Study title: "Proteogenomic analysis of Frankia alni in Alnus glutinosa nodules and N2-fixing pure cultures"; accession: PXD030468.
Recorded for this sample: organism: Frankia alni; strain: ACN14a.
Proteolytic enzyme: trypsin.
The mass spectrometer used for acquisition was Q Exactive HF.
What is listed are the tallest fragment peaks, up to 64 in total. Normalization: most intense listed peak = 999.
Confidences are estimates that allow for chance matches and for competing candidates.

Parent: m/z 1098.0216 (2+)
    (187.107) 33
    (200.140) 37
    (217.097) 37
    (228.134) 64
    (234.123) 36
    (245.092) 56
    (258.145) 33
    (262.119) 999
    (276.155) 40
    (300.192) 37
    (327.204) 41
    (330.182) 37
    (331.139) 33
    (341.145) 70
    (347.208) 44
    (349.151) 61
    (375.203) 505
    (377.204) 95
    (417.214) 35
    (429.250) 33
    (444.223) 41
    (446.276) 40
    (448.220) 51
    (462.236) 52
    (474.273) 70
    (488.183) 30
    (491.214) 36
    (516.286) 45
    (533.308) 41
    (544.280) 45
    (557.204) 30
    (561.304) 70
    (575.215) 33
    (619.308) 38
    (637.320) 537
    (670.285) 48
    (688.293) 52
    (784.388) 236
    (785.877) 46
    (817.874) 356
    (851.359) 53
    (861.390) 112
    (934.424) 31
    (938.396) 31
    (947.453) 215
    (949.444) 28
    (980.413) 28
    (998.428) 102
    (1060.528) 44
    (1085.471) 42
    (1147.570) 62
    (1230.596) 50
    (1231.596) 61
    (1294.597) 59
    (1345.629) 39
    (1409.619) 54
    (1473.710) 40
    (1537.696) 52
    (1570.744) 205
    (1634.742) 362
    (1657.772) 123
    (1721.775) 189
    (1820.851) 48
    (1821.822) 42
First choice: FNIVSPGADM[+15.9949]SIYFPYTEK - 99%
Mods: oxidation on M10; Mass error: -0.3 ppm; Matched intensity: 83%; Backbone bonds with an ion: 14 of 18; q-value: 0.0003; Precursor neutral mass: 2194.029 Da; Order taken from the database: F1-N2, G7-A8, P15-Y16, E18-K19
Labelled peaks:
276.155,y2
377.204,y3
637.320,y5
784.388,y6
947.453,y7
1060.528,y8
1147.570,y9
1294.597,y10
1409.619,y11
1537.696,y13
1634.742,y14
817.874,y14²⁺
1721.775,y15
861.390,y15²⁺
1820.851,y16
262.119,b2
375.203,b3
474.273,b4
561.304,b5
258.145,y2-H2O
619.308,y5-H2O
1345.629,y11-CH4SO
1570.744,y14-CH4SO
785.877,y14-CH4SO²⁺
1657.772,y15-CH4SO
245.092,b2-NH3
544.280,b5-NH3
234.123,a2
347.208,a3
446.276,a4
533.308,a5
187.107,int VS
200.140,int NI-CO
228.134,int NI
300.192,int IVS
327.204,int NIV
341.145,int PGAD
488.183,int PGADM[+15.9949]
491.214,int PYTE
575.215,int PGADM[+15.9949]S